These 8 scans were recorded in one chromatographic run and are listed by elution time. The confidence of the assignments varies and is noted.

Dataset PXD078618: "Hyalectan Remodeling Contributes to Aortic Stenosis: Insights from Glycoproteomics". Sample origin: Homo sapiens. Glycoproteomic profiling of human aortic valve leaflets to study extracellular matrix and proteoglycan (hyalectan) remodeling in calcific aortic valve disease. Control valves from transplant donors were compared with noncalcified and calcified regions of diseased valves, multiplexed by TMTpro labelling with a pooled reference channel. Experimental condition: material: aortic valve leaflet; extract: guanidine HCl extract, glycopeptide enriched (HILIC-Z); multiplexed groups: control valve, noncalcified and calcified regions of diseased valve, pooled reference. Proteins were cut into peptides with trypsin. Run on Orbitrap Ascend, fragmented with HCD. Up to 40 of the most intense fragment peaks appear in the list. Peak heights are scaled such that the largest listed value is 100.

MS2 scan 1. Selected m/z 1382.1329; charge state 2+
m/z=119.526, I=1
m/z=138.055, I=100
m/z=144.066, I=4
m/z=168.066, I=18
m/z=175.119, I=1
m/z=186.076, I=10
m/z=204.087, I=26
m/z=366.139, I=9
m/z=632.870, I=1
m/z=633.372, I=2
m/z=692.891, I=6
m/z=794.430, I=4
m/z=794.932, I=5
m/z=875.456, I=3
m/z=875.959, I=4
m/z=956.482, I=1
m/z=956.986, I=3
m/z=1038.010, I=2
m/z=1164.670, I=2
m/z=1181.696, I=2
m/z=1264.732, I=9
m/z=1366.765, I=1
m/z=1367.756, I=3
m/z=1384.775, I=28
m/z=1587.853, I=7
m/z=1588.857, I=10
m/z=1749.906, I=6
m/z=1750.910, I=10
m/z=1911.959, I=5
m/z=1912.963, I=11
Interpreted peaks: nothing assigned
Rank 1: unknown

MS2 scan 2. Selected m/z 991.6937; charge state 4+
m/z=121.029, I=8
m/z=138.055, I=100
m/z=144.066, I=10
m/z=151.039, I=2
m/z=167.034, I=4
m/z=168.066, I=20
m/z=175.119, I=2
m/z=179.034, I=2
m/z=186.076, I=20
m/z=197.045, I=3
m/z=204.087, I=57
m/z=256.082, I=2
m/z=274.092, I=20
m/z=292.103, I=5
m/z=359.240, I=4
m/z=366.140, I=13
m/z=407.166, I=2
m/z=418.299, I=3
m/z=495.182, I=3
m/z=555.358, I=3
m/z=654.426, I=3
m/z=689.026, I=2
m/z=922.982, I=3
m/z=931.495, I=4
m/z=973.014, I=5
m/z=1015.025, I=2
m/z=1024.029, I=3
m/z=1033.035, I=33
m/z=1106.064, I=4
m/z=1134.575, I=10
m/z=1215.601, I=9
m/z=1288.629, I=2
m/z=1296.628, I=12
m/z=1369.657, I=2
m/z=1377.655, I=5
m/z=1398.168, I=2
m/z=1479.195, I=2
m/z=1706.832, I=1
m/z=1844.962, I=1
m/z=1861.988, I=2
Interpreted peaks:
175.12  y1 +R
359.24  y3 +AL
418.30  b1 +[TMTpro]-L
555.36  b2 +H
654.43  b3 +V
138.06  oxonium HexNAc fragment
144.07  oxonium HexNAc fragment
168.07  oxonium HexNAc-2H2O
186.08  oxonium HexNAc-H2O
204.09  oxonium HexNAc
274.09  oxonium NeuAc-H2O
292.10  oxonium NeuAc
366.14  oxonium HexHexNAc
689.03  Y1+++
931.50  Y0++
1033.04  Y1++
1106.06  Y1+Fuc++
1134.58  Y2++
1215.60  Y3++
1296.63  Y4++
1377.66  Y5++
1861.99  Y0
Rank 1: [TMTpro]-LHVGNYN[Glycan:HexNAc5Hex4Fuc1NeuAc1]GTAGDALR via the M+1 peak
Est. probability: 90%
Backbone bonds with an ion: 5 of 14 | Protein: Fibroleukin (FGL2, Q14314) | Position in protein: 330-344 | Taxon: Homo sapiens | Order not shown by the fragments: G4-D12, A13-L14

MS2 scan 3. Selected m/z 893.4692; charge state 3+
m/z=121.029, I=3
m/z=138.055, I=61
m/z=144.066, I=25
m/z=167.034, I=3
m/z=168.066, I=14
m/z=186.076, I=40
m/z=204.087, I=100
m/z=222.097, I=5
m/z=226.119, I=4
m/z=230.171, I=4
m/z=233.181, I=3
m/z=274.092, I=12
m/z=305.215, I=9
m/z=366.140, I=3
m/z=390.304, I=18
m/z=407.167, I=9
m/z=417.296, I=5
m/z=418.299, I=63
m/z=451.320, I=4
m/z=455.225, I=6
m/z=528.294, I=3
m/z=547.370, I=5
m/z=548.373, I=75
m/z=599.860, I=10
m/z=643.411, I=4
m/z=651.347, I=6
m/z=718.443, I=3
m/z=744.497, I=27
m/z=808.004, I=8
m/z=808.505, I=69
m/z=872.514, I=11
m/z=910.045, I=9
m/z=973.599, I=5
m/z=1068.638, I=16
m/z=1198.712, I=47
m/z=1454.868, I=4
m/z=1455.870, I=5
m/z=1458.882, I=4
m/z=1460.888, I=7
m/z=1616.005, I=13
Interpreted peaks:
451.32  y1 +K[TMTpro]
548.37  y2 +P
744.50  y4 +PV
973.60  y6 +TQ
1198.71  y8 +PQ
599.86  y8++
418.30  b1 +[TMTpro]-I
643.41  b3 +PQ
872.51  b5 +TQ
1068.64  b7 +PV
390.30  a1
138.06  oxonium HexNAc fragment
144.07  oxonium HexNAc fragment
168.07  oxonium HexNAc-2H2O
186.08  oxonium HexNAc-H2O
204.09  oxonium HexNAc
274.09  oxonium NeuAc-H2O
366.14  oxonium HexHexNAc
808.51  Y0++
910.05  Y1++
1616.01  Y0
226.12  int. PQ
455.23  int. PQTQ
651.35  int. PQTQPV
305.22  whole tag
Rank 1: [TMTpro]-IPQT[Glycan:O-HexNAc3Hex1NeuAc1]QPVPK[TMTpro]
Est. probability: 90%
Precursor error: +1.5 ppm | Backbone bonds with an ion: 5 of 8 | Protein: Target of Nesh-SH3 (ABI3BP, Q7Z7G0) | Position in protein: 545-553 | Taxon: Homo sapiens | Order not shown by the fragments: P2-Q3, T4-Q5, P6-V7

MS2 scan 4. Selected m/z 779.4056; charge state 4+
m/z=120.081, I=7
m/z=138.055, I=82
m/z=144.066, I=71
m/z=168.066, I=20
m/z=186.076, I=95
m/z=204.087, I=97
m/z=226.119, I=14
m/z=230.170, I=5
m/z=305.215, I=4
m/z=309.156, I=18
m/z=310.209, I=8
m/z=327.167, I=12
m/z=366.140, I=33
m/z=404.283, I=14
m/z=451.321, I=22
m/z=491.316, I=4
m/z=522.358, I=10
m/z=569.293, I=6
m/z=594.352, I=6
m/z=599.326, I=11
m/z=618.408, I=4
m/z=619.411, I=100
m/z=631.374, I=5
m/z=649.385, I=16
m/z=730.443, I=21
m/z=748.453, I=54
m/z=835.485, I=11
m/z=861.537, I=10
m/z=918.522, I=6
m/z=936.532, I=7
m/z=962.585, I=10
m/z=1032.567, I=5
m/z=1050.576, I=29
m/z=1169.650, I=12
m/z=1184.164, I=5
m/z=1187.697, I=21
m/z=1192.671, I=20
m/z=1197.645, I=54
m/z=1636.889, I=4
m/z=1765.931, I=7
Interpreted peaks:
451.32  y1 +K[TMTpro]
522.36  y2 +A
619.41  y3 +P
310.21  y3++
861.54  y5 +IE
962.59  y6 +T
1187.70  y8 +PQ
594.35  y8++
404.28  b1 +[TMTpro]-V
491.32  b2 +S
649.39  b4 +GT
748.45  b5 +V
835.49  b6 +S
936.53  b7 +T
1050.58  b8 +N
1197.65  b9 +F
1636.89  b13
1765.93  b14 +E
631.37  b4-H2O
730.44  b5-H2O
918.52  b7-H2O
1032.57  b8-H2O
1169.65  a9
138.06  oxonium HexNAc fragment
144.07  oxonium HexNAc fragment
168.07  oxonium HexNAc-2H2O
186.08  oxonium HexNAc-H2O
204.09  oxonium HexNAc
366.14  oxonium HexHexNAc
1192.67  Y0++
226.12  int. PQ
309.16  int. PQT-H2O
327.17  int. PQT
569.29  int. PQTIE
120.08  immonium F
305.22  whole tag
Rank 1: [TMTpro]-VSGTVSTNFPQTIEPAK[TMTpro] + O-linked sugar of composition HexNAc2Hex2 (+730.264 Da) (site open)
Est. probability: 90%

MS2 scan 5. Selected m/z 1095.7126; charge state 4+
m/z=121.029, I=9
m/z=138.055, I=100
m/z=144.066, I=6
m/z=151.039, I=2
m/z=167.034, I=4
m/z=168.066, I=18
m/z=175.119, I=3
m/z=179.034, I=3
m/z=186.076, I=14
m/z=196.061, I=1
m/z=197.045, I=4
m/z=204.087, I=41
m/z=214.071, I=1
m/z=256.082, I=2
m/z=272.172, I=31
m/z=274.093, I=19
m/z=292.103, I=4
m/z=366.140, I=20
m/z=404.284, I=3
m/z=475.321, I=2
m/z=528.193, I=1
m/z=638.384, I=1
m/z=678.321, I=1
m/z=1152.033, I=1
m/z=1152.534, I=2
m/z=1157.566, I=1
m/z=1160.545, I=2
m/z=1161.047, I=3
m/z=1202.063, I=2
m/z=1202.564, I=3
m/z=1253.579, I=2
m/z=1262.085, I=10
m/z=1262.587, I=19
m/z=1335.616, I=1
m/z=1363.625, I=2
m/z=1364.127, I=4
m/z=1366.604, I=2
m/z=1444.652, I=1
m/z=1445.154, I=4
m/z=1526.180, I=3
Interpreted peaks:
175.12  y1 +R
272.17  y2 +P
678.32  y5 +YQD
1366.60  y11
404.28  b1 +[TMTpro]-V
475.32  b2 +A
638.38  b3 +Y
138.06  oxonium HexNAc fragment
144.07  oxonium HexNAc fragment
168.07  oxonium HexNAc-2H2O
186.08  oxonium HexNAc-H2O
204.09  oxonium HexNAc
274.09  oxonium NeuAc-H2O
292.10  oxonium NeuAc
366.14  oxonium HexHexNAc
528.19  oxonium Hex2HexNAc
1160.55  Y0++
1262.09  Y1++
1363.63  Y2++
1444.65  Y3++
1161.05  Y0++ isotope
1262.59  Y1++ isotope
1364.13  Y2++ isotope
1445.15  Y3++ isotope
Rank 1: [TMTpro]-VAYSNDSANWTEYQDPR carrying about 2060 Da of N-glycan of unsettled composition
Est. probability: 90%

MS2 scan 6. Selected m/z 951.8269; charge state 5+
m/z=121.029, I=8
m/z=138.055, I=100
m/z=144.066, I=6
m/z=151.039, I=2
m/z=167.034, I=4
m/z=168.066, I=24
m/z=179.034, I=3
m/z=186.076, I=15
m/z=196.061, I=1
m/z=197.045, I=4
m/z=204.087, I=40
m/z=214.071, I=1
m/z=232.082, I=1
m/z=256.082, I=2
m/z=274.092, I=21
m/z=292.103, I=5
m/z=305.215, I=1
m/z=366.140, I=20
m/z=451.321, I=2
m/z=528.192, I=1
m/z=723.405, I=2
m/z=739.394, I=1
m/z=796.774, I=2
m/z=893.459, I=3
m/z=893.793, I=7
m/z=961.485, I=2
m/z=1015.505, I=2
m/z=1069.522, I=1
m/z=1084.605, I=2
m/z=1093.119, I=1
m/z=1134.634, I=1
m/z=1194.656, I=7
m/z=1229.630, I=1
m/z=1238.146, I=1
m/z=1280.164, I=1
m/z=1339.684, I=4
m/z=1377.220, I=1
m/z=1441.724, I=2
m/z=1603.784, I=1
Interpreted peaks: nothing assigned
Rank 1: unknown

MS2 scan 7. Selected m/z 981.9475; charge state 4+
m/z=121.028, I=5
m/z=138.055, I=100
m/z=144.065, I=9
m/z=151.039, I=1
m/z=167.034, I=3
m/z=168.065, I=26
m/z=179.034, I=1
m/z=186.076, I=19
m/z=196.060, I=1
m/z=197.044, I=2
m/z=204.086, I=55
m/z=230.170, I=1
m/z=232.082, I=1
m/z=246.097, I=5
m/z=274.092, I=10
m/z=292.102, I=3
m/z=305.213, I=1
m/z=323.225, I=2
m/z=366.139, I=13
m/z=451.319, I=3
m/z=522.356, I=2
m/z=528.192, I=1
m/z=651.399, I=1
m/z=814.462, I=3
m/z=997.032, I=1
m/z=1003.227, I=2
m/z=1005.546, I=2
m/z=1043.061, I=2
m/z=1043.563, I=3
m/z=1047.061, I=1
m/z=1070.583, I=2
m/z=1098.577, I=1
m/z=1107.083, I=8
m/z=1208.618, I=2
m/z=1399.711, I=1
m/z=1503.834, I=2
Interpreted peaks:
451.32  y1 +K[TMTpro]
522.36  y2 +A
651.40  y3 +E
814.46  y4 +Y
1098.58  y7-NH3
138.06  oxonium HexNAc fragment
144.07  oxonium HexNAc fragment
168.07  oxonium HexNAc-2H2O
186.08  oxonium HexNAc-H2O
204.09  oxonium HexNAc
274.09  oxonium NeuAc-H2O
292.10  oxonium NeuAc
366.14  oxonium HexHexNAc
528.19  oxonium Hex2HexNAc
1005.55  Y0++
1107.08  Y1++
1208.62  Y2++
305.21  whole tag
Rank 1: [TMTpro]-FLN[Glycan:HexNAc4Hex5NeuAc1]DTMAVYEAK[TMTpro] via the M+1 peak
Est. probability: 90%
Backbone bonds with an ion: 4 of 11 | Protein: Kallistatin (SERPINA4, P29622) | Position in protein: 155-166 | Taxon: Homo sapiens | Order not shown by the fragments: F1-V8

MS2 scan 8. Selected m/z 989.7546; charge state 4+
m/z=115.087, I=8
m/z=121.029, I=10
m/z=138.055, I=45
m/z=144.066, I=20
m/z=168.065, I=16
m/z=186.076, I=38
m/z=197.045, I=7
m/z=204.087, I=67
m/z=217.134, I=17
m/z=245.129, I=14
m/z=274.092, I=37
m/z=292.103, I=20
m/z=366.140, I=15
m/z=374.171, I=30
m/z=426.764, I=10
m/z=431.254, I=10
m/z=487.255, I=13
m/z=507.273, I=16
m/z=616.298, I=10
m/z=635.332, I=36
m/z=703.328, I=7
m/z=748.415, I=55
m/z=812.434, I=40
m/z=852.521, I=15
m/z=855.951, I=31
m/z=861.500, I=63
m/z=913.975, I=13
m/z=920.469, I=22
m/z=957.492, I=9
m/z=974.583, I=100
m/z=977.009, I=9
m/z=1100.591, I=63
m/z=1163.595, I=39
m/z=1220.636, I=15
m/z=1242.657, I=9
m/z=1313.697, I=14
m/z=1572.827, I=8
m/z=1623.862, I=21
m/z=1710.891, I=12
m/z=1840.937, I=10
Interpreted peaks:
852.52  y5
426.76  y5++
1242.66  y9
1313.70  y10 +A
1623.86  y13 +PNV
812.43  y13++
1710.89  y14 +S
855.95  y14++
920.47  y15++ +E
977.01  y16++ +L
1163.60  y19++ +PFE
507.27  b2 +[TMTpro]-SD
635.33  b3 +Q
748.42  b4 +L
861.50  b5 +I
974.58  b6 +L
138.06  oxonium HexNAc fragment
144.07  oxonium HexNAc fragment
168.07  oxonium HexNAc-2H2O
186.08  oxonium HexNAc-H2O
204.09  oxonium HexNAc
274.09  oxonium NeuAc-H2O
292.10  oxonium NeuAc
366.14  oxonium HexHexNAc
1100.59  Y0+++
217.13  int. PF-CO
245.13  int. PF
374.17  int. PFE
487.26  int. LPFE
616.30  int. PFELE
703.33  int. PFELES
Rank 1: [TMTpro]-SDQLILPFELESPNVATSSDSGTRK[TMTpro] with O-linked sugar of composition HexNAc1Hex1NeuAc1 (+656.228 Da); the site is not settled
Est. probability: 90%